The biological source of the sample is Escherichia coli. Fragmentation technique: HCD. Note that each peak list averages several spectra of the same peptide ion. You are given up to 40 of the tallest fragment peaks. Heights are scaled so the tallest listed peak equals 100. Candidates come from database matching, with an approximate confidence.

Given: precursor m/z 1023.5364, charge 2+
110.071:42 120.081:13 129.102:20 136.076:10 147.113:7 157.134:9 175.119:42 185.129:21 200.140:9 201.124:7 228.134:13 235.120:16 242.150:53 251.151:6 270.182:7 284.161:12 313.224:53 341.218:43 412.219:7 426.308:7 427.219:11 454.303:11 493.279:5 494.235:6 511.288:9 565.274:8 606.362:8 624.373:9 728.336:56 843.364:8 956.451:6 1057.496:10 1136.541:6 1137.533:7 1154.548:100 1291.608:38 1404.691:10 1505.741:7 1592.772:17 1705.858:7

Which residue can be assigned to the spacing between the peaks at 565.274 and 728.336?
The distance between the peaks is 163.062, which fits the residue mass of tyrosine (Y), 163.063.

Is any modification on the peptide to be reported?
No modification to report.

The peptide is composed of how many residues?
Its length is 19 residues.

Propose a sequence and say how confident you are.
1. LAGVISTIHPTLDYAGFDR - 99%

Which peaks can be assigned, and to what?
110.071 imm H
120.081 imm F
136.076 imm Y
157.134 a2
175.119 y1
185.129 b2
201.124 internal IS
228.134 internal AGV
235.120 internal HP
242.150 b3
251.151 internal IH
270.182 internal GVI
313.224 a4
341.218 b4
426.308 a5
427.219 internal PTLD
454.303 b5
494.235 y4
565.274 y5
624.373 b7-H2O
728.336 y6
843.364 y7
956.451 y8
1057.496 y9
1136.541 y10-H2O
1137.533 y10-NH3
1154.548 y10
1291.608 y11
1404.691 y12
1505.741 y13
1592.772 y14
1705.858 y15

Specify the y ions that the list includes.
y1, y4, y5, y6, y7, y8, y9, y10, y11, y12, y13, y14 and y15.